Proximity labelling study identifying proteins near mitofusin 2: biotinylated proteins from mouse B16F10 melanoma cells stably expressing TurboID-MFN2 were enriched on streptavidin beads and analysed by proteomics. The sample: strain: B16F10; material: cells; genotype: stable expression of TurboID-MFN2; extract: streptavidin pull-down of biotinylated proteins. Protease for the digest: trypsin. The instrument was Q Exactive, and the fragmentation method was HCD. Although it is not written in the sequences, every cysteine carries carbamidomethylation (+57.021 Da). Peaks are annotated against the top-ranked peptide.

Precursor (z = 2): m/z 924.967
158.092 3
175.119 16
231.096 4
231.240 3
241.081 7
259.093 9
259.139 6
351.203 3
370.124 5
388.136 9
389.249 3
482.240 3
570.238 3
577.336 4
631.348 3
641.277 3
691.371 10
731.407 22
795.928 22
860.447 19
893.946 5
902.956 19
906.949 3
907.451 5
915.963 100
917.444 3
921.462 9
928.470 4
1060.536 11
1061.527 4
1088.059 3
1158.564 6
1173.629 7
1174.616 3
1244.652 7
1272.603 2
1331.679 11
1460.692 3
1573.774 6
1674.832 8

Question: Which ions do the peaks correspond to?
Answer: [(175.12, "y1 +R"), (389.25, "y3 +LT"), (577.34, "y5 +ST"), (691.37, "y6 +N"), (921.46, "y8 +TE"), (631.35, "y11^2 +AIR"), (731.41, "y13^2 +LS"), (795.93, "y14^2 +E"), (860.45, "y15^2 +E"), (259.09, "b2 +EE"), (388.14, "b3 +E"), (928.47, "b8"), (1158.56, "b10 +TE"), (1272.60, "b11 +N"), (1460.69, "b13 +ST"), (1573.77, "b14 +L"), (1674.83, "b15 +T"), (158.09, "y1-NH3"), (259.14, "y2-NH3"), (1060.54, "y9-NH3"), (1173.63, "y10-NH3"), (1244.65, "y11-NH3"), (241.08, "b2-H2O"), (370.12, "b3-H2O"), (570.24, "b5-H2O"), (641.28, "b6-H2O"), (231.10, "a2"), (915.96, "parent-H2O^2")]

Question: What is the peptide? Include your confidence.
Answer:
* EEELSAIRTENSTLTR (near certain, 99%)

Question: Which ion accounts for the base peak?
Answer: The peak at m/z 915.963 belongs to parent-H2O^2, i.e. the whole peptide after loss of water.

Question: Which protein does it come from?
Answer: Kinectin (Ktn1, Q61595), residues 765 to 780.